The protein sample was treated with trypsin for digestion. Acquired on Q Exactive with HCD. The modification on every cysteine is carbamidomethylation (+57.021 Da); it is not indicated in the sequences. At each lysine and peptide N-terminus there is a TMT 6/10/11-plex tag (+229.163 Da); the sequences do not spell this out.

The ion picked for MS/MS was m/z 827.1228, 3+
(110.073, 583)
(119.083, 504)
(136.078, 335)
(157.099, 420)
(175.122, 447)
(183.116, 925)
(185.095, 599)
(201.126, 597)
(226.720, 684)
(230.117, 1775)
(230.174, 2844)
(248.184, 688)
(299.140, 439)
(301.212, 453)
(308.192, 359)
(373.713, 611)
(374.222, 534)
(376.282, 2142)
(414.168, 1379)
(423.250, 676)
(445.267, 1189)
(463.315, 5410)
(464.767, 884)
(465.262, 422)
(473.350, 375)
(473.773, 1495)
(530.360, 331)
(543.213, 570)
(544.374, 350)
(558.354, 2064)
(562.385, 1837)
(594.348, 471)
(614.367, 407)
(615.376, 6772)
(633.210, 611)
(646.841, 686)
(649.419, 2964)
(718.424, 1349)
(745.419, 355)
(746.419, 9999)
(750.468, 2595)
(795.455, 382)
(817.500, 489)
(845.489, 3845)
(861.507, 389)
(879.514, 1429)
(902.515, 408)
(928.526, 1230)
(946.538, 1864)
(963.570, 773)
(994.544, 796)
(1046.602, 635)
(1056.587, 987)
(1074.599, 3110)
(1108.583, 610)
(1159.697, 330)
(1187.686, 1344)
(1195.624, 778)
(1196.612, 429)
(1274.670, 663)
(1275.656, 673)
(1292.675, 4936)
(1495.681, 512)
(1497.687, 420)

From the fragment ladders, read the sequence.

The precursor ion (m/z 827.1228, charge 3+) has a neutral mass of 2478.347 Da.

Take water plus a proton (19.018) as the start and read the y series from the C-terminus:
y1 376.282: +357.264 = K(+229.16)
y2 463.315: +87.033 = S
y3 562.385: +99.070 = V
y4 649.419: +87.034 = S
y5 750.468: +101.049 = T
y6 879.514: +129.046 = E
y7 994.544: +115.030 = D
y8 1108.583: +114.039 = N
y9 1195.624: +87.041 = S
y10 1292.675: +97.051 = P
Last y ion to whole peptide (MH+): 1186.68 = an open gap

b ions, from the N-terminus, starting at a proton (1.007):
b? 445.267: +444.260 = a gap (could be N + T, or Q + S, after taking off the terminal +229.16, in either order)
b? 558.354: +113.087 = L/I
b? 615.376: +57.022 = G
b? 746.419: +131.043 = M
b? 845.489: +99.070 = V
b? 946.538: +101.049 = T
b? 1074.599: +128.061 = Q
b? 1187.686: +113.087 = L/I

What the steps support is <444.260>LGMVTQLPSNDETSVSK; they leave the rest open. Read L as L or I.

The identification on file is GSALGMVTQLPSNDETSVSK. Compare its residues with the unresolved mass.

444.260 Da is [TMT6plex]-GSA, whose residues add up to 444.254.
Whole peptide: calculated 2478.304 Da, measured 2478.347.

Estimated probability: 99%
Fragment annotation: 157.099 internal-PS-CO; 183.116 internal-VT-H2O; 185.095 internal-PS; 201.126 internal-VT; 230.117 internal-TQ; 230.174 cleaved tag; 299.140 internal-PSN; 376.282 y1; 414.168 internal-PSND; 445.267 b3; 463.315 y2; 530.360 a4; 543.213 internal-PSNDE; 544.374 y3-H2O; 558.354 b4; 562.385 y3; 615.376 b5; 646.841 y10++; 649.419 y4; 718.424 a6; 746.419 b6; 750.468 y5; 817.500 a7; 845.489 b7; 861.507 y6-H2O; 879.514 y6; 928.526 b8-H2O; 946.538 b8; 994.544 y7; 1046.602 a9; 1056.587 b9-H2O; 1074.599 b9; 1108.583 y8; 1159.697 a10; 1187.686 b10; 1195.624 y9; 1196.612 y9 iso1; 1274.670 y10-H2O; 1275.656 y10-NH3; 1292.675 y10